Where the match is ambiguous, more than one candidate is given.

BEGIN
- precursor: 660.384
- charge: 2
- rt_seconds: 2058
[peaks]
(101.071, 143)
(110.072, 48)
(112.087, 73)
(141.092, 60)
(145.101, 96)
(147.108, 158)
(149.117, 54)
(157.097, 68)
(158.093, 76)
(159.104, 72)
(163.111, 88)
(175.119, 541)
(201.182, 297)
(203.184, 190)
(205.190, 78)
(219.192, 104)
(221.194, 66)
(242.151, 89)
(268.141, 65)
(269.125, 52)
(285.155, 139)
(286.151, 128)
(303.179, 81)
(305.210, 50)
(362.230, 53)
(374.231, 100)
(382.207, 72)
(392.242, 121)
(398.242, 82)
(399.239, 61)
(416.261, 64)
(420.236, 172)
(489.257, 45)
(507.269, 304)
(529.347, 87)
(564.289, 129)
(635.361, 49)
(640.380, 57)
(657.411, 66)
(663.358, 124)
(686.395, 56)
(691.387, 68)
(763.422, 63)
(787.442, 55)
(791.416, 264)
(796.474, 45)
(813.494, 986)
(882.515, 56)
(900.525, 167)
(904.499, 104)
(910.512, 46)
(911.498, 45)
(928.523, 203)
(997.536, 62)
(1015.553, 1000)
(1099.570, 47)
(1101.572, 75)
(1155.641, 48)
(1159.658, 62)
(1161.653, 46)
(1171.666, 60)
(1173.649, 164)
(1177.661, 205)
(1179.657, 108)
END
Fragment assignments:
175.119: y1 +R
303.179: y2 +Q
416.261: y3 +L
529.347: y4 +L
657.411: y5 +Q
813.494: y7 +GV
928.523: y8 +N(+0.98)
392.242: b1 +(+304.21)-S
507.269: b2 +N(+0.98)
564.289: b3 +G
663.358: b4 +V
791.416: b5 +Q
904.499: b6 +L
158.093: y1-NH3
286.151: y2-NH3
399.239: y3-NH3
640.380: y5-NH3
796.474: y7-NH3
911.498: y8-NH3
489.257: b2-H2O
763.422: a5
157.097: GV internal
242.151: QL internal
285.155: GVQ internal
398.242: GVQL internal
101.071: Q immonium
112.087: R-NH3 immonium
305.210: whole tag
Putative IDs:
1. (+304.21)-SN(+0.98)GVQLLQR: firm, 99%
Bond coverage: 8 of 8; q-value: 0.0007; Observed mass: 1318.753 Da

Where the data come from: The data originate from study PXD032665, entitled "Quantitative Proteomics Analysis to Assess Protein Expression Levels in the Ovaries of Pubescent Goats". Sample organism: Capra hircus. Conditions of this sample: strain: Anhui white goat; material: ovary; itraq mix: prepubertal and pubertal ovaries. Proteins were digested with trypsin. Measurements were performed with Q Exactive HF as the instrument.